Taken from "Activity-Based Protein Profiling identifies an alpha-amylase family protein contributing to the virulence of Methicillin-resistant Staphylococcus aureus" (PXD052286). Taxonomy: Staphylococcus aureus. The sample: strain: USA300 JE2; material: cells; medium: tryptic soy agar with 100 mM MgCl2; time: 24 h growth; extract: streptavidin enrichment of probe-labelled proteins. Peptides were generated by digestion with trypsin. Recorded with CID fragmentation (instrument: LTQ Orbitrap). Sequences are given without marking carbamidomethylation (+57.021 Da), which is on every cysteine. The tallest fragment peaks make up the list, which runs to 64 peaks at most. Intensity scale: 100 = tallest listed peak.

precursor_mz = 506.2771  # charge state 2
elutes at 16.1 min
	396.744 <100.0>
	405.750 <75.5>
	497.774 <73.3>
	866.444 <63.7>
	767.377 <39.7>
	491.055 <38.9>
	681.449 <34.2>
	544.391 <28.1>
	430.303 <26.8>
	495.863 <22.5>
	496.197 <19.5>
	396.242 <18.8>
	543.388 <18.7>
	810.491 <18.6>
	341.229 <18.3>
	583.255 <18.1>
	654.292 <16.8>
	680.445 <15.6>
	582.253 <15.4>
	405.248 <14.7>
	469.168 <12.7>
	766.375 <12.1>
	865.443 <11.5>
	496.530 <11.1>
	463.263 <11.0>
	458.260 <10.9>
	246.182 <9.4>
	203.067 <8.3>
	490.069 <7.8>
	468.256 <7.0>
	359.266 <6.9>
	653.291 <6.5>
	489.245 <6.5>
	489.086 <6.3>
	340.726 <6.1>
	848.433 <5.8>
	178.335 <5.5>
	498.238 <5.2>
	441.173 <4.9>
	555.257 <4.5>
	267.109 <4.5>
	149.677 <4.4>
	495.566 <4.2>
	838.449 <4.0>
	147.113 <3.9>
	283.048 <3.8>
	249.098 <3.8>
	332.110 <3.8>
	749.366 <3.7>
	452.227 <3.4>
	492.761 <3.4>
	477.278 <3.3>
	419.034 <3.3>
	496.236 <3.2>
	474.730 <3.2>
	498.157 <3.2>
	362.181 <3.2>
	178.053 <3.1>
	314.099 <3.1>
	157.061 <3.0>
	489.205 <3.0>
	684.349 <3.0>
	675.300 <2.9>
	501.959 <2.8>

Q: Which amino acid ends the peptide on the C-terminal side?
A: K = lysine.

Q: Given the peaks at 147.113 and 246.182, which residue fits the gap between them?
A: gap=99.069; residue=valine (V); residue mass=99.068

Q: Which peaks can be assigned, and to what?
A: y1 +K (147.113), y2 +V (246.182), y3 +L (359.266), y4 +A (430.303), y5 +I (543.388), y6 +H (680.445), y6²⁺ (340.726), y7²⁺ +E (405.248), b2 +SD (203.067), b3 +E (332.110), b4 +H (469.168), b5 +I (582.253), b6 +A (653.291), b7 +L (766.375), b8 +V (865.443), y7-H2O²⁺ (396.242), b3-H2O (314.099), a4 (441.173)

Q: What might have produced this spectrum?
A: {"SDEHIALVK": "almost certain, 99%"}

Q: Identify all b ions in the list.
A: b2, b3, b4, b5, b6, b7 and b8.

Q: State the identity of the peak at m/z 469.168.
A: Peak at m/z 469.168, assigned b4: the first 4 residues (SDEH), charge 1+.

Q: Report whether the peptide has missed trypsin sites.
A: No missed sites.

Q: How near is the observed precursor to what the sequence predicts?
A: The error is 0.0 ppm relative to the theoretical m/z of 506.2771.